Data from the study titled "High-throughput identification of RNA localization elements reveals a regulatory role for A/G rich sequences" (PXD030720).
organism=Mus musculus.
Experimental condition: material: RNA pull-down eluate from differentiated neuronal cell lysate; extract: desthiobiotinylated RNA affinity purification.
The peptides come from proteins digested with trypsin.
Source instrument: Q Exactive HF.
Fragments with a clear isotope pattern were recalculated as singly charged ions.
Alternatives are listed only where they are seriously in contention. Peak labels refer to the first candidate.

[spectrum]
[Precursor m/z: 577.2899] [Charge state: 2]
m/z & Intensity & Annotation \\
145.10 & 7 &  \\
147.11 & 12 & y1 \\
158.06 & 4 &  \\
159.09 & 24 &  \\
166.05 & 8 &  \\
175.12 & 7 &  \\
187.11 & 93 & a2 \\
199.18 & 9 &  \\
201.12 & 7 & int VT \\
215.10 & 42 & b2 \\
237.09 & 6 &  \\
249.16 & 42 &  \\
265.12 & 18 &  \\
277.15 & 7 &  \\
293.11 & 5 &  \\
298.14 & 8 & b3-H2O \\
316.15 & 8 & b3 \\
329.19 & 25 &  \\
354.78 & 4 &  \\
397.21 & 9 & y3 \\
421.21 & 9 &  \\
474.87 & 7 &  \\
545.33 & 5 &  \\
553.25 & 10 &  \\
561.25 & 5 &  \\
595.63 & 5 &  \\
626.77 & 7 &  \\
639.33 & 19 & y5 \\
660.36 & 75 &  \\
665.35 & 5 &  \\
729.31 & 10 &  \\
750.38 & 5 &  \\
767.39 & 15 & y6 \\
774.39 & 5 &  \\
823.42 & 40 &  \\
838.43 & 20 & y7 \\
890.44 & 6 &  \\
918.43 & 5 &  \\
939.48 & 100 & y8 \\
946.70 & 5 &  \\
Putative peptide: DVTAQLESYK 99%
PTMs: none; Precursor mass error: -0.9 ppm; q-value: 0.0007; From protein: Hyaluronan mediated motility receptor (Hmmr, Q00547); Order taken from the database: D1-V2, L6-E7, S8-Y9